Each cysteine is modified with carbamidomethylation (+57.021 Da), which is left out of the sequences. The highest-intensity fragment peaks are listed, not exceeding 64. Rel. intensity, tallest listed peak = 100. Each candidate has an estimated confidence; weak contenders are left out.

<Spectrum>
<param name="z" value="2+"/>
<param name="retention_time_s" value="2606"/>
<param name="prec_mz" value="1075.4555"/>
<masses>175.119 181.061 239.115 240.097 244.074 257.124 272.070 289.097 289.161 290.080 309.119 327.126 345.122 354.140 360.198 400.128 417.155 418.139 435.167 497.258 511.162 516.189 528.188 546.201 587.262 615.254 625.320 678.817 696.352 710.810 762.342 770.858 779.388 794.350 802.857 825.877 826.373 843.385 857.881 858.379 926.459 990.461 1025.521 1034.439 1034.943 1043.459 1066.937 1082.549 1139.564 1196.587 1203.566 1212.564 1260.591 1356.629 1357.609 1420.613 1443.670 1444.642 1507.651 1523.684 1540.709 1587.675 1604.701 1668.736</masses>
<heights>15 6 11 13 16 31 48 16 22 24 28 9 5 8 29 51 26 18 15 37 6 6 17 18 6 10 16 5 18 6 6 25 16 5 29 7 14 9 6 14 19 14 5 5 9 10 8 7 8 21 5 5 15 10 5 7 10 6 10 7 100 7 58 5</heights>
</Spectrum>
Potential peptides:
* ECQQPSCGGGVFM[+15.9949]AQHANR: 0.99
Mods: oxidation on M13; Calculated mass: 2148.8888 Da; Precursor mass error: +3.6 ppm; Share of listed intensity explained: 79%; Bonds covered: 15 of 18; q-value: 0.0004; Protein match: Ubiquitin-like protein 1-ribosomal protein eS31 fusion protein (rps-27A, P37165); Location: 114-132; Protein's organism: Caenorhabditis elegans; Order not shown by the fragments: E1-C2, G9-V11
Annotation:
y1 175.119
int. QQ 257.124
b2-H2O 272.070
int. CQ 289.097
y2 289.161
b2 290.080
int. PSC 345.122
y3 360.198
b3-H2O 400.128
int. CQQ 417.155
b3 418.139
y4 497.258
int. PSCGGG 516.189
b4-H2O 528.188
b4 546.201
y5 625.320
y13-CH4SO++ 678.817
y6 696.352
y13++ 710.810
y15-CH4SO++ 770.858
y7-CH4SO 779.388
y15-NH3++ 794.350
y15++ 802.857
y7 843.385
y16-H2O++ 857.881
y16-NH3++ 858.379
y8-CH4SO 926.459
y8 990.461
y9-CH4SO 1025.521
p-NH3++ 1066.937
y10-CH4SO 1082.549
y11-CH4SO 1139.564
y12-CH4SO 1196.587
y11 1203.566
y12 1260.591
y13-CH4SO 1356.629
y13 1420.613
y14 1507.651
y15-CH4SO 1540.709
y15-NH3 1587.675
y15 1604.701

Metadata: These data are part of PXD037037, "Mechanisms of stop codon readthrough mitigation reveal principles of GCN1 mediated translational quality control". The study's record names Caenorhabditis elegans and Homo sapiens. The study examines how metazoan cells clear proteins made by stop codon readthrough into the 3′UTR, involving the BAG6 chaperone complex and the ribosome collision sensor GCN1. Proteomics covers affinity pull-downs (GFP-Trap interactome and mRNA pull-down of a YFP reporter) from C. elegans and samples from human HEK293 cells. The proteins underwent trypsin digestion. Note that the data were acquired on Q Exactive HF with HCD fragmentation.